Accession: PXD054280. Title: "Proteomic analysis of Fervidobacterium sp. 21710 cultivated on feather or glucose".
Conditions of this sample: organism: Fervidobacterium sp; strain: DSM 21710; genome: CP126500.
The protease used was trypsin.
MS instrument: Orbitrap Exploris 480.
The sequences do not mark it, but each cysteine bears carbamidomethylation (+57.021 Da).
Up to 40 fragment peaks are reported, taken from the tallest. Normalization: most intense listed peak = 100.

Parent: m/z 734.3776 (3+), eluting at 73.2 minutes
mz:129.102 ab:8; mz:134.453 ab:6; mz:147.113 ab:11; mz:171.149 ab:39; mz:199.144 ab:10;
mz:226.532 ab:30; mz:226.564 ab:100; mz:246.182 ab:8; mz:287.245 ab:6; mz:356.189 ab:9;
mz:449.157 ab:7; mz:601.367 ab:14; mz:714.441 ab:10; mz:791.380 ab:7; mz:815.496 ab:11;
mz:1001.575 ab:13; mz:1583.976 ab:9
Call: VVFWHAM[Oxidation]GGAQGETLNQIVK (90%)
Chemical formula: C99H153N27O28S
Error: +0.5 ppm
Bond coverage: 5 of 19
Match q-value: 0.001
Neutral mass: 2200.111 Da
Peak assignments:
ion	m/z
y1-H2O	129.102
y1	147.113
a2	171.149
b2	199.144
y2	246.182
y5	601.367
y7	815.496